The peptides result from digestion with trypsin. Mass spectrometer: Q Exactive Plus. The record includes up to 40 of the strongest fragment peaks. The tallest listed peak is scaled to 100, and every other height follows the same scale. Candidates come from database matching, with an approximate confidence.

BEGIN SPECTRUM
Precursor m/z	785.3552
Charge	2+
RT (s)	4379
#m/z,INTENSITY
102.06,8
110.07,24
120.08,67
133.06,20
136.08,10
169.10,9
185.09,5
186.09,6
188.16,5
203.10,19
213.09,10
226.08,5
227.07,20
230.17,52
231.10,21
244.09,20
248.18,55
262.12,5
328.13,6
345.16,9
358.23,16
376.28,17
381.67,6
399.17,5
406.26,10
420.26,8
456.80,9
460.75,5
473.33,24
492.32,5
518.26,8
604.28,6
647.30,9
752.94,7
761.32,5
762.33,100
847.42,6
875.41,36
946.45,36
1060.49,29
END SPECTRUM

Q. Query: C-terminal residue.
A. N, asparagine.

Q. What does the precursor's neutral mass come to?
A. Subtract 1.00728 from the m/z and multiply the result by 2: 1568.696 Da.

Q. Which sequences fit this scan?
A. [TMT6plex]-QC[Carbamidomethyl]EDLANFTEN [near certain, 99%]

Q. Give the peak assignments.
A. 102.06 is E immonium | 120.08 is F immonium | 133.06 is y1 | 186.09 is int. AN | 203.10 is int. TE-CO | 213.09 is int. TE-H2O | 230.17 is whole tag | 231.10 is int. TE | 244.09 is y2-H2O | 262.12 is int. NF | 358.23 is b1 | 518.26 is b2 | 647.30 is b3 | 762.33 is b4 | 847.42 is a5 | 875.41 is b5 | 946.45 is b6 | 1060.49 is b7